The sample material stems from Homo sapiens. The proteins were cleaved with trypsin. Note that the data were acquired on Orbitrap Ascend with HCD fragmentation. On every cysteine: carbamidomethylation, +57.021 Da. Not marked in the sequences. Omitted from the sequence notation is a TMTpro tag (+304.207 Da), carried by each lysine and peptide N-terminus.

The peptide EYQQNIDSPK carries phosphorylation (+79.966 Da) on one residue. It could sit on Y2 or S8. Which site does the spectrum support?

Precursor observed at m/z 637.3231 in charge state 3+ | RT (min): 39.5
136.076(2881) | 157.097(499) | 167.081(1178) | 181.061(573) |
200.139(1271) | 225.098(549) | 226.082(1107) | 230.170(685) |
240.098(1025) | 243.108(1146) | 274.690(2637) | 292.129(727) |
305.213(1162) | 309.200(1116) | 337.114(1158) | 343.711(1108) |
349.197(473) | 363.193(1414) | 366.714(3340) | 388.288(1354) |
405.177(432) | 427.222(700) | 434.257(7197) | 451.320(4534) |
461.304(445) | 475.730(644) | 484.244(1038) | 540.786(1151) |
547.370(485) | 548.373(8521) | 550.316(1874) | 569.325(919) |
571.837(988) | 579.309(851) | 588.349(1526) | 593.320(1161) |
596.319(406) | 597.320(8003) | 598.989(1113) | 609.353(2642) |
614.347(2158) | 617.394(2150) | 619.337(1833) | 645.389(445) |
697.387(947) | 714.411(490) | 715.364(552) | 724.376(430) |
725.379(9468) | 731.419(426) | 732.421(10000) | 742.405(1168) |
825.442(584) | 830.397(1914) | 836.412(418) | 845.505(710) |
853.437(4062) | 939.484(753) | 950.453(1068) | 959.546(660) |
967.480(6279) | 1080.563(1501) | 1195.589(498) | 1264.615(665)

Site = S8; peptide = EYQQNIDS[Phospho]PK. Checked against b2 at 597.320, b3 at 725.379 and b5 at 967.480: S8 fits, no fit for Y2.

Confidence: firm
Matched peaks:
451.320  y1
548.373  y2
274.690  y2^2+
715.364  y3
830.397  y4
434.257  b1
597.320  b2
725.379  b3
853.437  b4
967.480  b5
1080.563  b6
1195.589  b7
617.394  y3-H3PO4
309.200  y3-H3PO4^2+
732.421  y4-H3PO4
366.714  y4-H3PO4^2+
845.505  y5-H3PO4
959.546  y6-H3PO4
579.309  b2-H2O
836.412  b4-NH3
950.453  b5-NH3
1264.615  b8-H3PO4
569.325  a2
697.387  a3
825.442  a4
939.484  a5
243.108  int QN
292.129  int YQ
136.076  imm. Y
305.213  tag ion